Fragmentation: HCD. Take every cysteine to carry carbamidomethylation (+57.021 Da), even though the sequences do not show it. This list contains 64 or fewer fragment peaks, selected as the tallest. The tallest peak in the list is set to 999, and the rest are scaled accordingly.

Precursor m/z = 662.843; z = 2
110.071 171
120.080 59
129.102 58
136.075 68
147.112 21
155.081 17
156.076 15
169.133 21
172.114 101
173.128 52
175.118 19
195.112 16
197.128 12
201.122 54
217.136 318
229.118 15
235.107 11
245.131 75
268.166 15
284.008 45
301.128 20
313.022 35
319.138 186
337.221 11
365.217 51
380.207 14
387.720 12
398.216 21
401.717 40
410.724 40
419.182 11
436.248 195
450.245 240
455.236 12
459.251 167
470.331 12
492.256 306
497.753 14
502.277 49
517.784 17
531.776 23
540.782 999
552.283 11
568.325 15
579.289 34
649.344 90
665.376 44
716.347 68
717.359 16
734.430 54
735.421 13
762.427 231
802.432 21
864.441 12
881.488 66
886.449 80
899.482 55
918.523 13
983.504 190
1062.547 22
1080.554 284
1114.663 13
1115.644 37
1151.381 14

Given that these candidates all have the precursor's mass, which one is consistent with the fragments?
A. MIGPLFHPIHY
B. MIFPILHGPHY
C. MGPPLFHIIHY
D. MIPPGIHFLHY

Candidate D. Matched b and y ions: 4 for A, 4 for B, 1 for C and 9 for D.

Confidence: secure, 99%
Ions assigned: 540.782 -> y9 2+ | 217.136 -> a2 | 492.256 -> y8 2+ | 1080.554 -> y9 | 983.504 -> y8 | 319.138 -> y2 | 110.071 -> imm(H) | 649.344 -> internal-PPGIHF | 886.449 -> y7 | 245.131 -> b2 | 136.075 -> imm(Y) | 716.347 -> y5 | 120.080 -> imm(F) | 365.217 -> internal-IPPG | 502.277 -> internal-PPGIH | 665.376 -> internal-PGIHFL | 579.289 -> y4 | 398.216 -> internal-IHF | 301.128 -> y2-H2O | 155.081 -> internal-PG | 195.112 -> internal-PP | 268.166 -> internal-PGI | 455.236 -> internal-GIHF